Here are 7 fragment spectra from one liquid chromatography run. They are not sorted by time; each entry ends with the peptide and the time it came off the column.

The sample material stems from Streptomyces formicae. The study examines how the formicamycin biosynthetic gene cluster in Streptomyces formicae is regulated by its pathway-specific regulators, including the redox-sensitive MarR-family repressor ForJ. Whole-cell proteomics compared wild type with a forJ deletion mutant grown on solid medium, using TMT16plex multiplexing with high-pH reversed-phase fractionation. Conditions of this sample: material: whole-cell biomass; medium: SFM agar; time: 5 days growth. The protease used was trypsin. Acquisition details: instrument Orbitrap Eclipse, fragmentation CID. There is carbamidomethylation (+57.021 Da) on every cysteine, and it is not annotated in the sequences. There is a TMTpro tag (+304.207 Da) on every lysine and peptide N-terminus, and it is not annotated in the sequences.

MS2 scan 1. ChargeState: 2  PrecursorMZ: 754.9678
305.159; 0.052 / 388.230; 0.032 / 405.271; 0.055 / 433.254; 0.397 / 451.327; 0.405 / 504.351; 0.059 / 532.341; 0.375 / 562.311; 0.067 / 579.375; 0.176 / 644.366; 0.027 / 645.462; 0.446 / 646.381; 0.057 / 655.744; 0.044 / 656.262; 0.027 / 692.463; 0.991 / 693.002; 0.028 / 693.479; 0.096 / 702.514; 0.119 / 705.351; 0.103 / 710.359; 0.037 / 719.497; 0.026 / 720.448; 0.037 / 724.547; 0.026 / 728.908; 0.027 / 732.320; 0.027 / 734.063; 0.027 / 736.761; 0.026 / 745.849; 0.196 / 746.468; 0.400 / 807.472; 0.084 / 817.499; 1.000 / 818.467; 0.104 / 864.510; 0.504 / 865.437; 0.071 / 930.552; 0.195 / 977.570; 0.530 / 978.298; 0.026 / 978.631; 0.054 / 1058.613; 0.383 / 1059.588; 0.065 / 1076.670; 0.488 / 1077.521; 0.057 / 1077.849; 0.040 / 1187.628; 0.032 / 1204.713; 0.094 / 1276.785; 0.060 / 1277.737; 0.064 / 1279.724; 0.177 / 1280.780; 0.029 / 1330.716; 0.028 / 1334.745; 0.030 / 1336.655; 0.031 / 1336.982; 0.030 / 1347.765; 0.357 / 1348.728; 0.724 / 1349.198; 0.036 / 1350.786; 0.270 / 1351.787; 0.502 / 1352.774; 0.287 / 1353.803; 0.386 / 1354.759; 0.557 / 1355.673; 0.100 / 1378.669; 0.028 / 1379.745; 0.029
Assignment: QVLGDLQK
Match probability: 99%
What each peak is:
* 451.327 = y1
* 579.375 = y2
* 692.463 = y3
* 807.472 = y4
* 864.510 = y5
* 977.570 = y6
* 1076.670 = y7
* 532.341 = b2
* 817.499 = b5
* 930.552 = b6
* 1058.613 = b7
* 405.271 = a1
* 504.351 = a2
* 746.468 = p-NH3++
RT: 67.0 min

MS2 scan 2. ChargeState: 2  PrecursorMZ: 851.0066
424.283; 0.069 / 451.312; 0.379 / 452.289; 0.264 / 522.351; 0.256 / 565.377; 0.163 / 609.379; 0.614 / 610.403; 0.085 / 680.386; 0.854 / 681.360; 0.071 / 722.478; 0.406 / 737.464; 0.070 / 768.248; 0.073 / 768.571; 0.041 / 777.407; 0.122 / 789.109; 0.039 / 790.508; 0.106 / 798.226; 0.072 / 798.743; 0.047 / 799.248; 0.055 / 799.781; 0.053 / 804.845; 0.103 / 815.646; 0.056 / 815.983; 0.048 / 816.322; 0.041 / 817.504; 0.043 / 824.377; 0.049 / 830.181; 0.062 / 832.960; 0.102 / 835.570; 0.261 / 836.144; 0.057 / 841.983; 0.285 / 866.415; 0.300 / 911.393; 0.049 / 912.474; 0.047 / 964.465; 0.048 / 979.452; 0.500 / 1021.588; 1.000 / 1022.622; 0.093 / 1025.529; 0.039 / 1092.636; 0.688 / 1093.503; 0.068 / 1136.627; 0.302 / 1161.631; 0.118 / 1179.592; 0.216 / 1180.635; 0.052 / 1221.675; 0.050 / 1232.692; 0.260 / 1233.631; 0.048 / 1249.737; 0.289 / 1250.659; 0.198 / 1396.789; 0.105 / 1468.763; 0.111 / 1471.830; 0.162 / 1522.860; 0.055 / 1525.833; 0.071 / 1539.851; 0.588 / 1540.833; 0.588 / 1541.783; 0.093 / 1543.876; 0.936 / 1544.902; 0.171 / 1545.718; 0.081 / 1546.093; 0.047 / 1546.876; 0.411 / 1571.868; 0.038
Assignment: FLDGELLSAK
Match probability: 99%
What each peak is:
* 451.312 = y1
* 522.351 = y2
* 609.379 = y3
* 722.478 = y4
* 835.570 = y5
* 1021.588 = y7
* 1136.627 = y8
* 1249.737 = y9
* 452.289 = b1
* 565.377 = b2
* 680.386 = b3
* 866.415 = b5
* 1092.636 = b7
* 1250.659 = b9
* 1161.631 = b8-H2O
* 1232.692 = b9-H2O
* 424.283 = a1
* 841.983 = p-H2O++
RT: 88.9 min

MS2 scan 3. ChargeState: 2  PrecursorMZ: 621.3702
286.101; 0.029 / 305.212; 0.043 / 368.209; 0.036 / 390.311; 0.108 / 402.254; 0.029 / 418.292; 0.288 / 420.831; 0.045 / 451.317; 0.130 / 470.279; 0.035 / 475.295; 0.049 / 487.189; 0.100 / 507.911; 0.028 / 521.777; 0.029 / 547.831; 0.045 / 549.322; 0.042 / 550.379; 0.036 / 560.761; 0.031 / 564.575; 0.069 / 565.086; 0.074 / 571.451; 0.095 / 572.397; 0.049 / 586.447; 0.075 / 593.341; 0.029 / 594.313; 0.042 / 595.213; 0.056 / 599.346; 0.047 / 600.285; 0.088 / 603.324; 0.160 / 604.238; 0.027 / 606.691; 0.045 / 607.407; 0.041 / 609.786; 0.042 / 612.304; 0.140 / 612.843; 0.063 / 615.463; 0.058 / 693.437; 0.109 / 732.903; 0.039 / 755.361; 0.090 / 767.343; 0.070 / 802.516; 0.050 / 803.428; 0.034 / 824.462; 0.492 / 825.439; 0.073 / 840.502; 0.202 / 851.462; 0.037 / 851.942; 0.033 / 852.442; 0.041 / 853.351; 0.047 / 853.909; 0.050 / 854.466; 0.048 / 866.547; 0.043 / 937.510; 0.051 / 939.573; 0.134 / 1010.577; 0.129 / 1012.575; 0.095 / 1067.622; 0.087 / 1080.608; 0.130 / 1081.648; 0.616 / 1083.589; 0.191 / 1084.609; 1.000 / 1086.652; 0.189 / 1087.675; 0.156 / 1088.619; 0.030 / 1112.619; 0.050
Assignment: IGFAFVAGR
Match probability: 99%
What each peak is:
* 402.254 = y4
* 549.322 = y5
* 824.462 = y8
* 418.292 = b1
* 693.437 = b4
* 840.502 = b5
* 939.573 = b6
* 1010.577 = b7
* 1067.622 = b8
* 603.324 = y6-NH3
* 390.311 = a1
* 612.843 = p-NH3++
RT: 82.4 min

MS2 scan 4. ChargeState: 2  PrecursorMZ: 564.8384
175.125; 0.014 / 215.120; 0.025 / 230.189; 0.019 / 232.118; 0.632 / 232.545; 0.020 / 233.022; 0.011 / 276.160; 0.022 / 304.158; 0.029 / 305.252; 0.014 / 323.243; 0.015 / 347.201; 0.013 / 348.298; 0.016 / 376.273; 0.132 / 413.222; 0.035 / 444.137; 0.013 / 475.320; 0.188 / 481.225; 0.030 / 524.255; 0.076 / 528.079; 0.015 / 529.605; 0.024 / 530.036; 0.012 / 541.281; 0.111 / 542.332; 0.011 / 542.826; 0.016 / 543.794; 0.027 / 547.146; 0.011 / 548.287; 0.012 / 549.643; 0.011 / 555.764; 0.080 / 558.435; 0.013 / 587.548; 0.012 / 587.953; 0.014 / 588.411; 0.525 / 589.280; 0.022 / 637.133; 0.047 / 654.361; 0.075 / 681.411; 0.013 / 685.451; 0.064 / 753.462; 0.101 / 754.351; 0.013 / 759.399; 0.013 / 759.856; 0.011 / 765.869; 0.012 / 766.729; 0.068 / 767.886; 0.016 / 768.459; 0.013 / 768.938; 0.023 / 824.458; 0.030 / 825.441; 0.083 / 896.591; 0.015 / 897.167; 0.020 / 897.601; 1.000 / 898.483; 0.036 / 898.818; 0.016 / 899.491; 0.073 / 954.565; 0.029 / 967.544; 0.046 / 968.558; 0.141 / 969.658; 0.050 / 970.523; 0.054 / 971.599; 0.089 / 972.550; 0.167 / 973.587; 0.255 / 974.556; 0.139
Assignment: AVLPPDGR
Match probability: 99%
What each peak is:
* 175.125 = y1
* 541.281 = y5
* 654.361 = y6
* 475.320 = b2
* 588.411 = b3
* 685.451 = b4
* 954.565 = b7
* 215.120 = y2-NH3
* 524.255 = y5-NH3
RT: 51.7 min

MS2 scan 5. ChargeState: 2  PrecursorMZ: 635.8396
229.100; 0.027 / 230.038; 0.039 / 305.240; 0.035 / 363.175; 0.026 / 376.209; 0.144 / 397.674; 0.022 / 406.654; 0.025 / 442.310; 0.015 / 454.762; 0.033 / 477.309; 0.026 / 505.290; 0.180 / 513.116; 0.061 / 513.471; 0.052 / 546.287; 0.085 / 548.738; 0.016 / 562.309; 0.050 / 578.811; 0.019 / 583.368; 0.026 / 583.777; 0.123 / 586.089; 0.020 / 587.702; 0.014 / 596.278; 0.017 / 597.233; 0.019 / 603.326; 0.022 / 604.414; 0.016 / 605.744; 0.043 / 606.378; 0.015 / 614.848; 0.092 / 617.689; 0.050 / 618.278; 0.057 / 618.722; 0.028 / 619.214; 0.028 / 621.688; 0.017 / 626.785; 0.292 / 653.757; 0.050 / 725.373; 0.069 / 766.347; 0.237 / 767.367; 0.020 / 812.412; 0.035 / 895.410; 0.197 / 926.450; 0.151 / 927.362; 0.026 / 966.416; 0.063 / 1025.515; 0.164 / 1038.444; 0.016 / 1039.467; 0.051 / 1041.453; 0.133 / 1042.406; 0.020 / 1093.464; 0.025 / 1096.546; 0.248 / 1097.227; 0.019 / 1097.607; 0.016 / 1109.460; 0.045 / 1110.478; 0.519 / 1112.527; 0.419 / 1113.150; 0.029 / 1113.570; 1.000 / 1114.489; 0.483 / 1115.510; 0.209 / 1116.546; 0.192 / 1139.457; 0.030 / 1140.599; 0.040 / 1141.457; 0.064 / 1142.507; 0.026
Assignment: AEGYSNVAR
Match probability: 99%
What each peak is:
* 546.287 = y5
* 895.410 = y8
* 505.290 = b2
* 562.309 = b3
* 725.373 = b4
* 812.412 = b5
* 926.450 = b6
* 1025.515 = b7
* 1096.546 = b8
RT: 40.4 min

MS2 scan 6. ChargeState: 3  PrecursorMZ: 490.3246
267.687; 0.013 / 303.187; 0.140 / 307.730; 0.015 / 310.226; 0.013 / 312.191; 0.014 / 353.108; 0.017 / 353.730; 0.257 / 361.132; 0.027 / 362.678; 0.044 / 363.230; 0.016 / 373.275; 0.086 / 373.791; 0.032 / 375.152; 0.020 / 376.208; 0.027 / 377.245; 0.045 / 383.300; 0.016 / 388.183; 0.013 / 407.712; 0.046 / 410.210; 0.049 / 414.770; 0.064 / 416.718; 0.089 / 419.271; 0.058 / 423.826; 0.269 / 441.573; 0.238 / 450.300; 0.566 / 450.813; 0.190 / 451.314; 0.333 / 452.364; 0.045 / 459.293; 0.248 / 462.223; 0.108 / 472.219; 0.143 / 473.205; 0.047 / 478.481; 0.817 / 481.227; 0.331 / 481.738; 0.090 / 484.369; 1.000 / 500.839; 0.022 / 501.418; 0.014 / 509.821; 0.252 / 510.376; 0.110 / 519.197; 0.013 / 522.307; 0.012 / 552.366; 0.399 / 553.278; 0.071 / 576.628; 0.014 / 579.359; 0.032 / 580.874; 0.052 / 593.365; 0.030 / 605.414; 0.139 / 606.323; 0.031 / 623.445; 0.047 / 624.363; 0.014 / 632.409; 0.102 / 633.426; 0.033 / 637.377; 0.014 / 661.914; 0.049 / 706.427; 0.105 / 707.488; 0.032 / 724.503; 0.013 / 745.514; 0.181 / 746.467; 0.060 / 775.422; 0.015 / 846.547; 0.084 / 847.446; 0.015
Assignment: LTLLTATK
Match probability: 98%
What each peak is:
* 451.314 = y1
* 552.366 = y2
* 312.191 = y3++
* 419.271 = y5++
* 632.409 = b3
* 745.514 = b4
* 846.547 = b5
* 267.687 = y2-H2O++
* 605.414 = y3-H2O
* 303.187 = y3-H2O++
* 706.427 = y4-H2O
* 353.730 = y4-H2O++
RT: 81.3 min

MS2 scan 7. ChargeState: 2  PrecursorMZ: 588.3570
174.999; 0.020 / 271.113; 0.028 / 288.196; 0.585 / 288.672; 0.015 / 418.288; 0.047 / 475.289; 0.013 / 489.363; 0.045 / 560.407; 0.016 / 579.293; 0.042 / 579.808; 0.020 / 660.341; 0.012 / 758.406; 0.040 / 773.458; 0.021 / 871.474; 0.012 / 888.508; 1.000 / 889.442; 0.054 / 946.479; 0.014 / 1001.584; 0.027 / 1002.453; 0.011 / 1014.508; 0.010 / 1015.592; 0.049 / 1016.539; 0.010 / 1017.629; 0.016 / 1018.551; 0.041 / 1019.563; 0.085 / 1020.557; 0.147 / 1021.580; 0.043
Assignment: LGQGLDLR
Match probability: 99%
What each peak is:
* 288.196 = y2
* 758.406 = y7
* 418.288 = b1
* 773.458 = b5
* 888.508 = b6
* 1001.584 = b7
* 871.474 = b6-NH3
RT: 68.0 min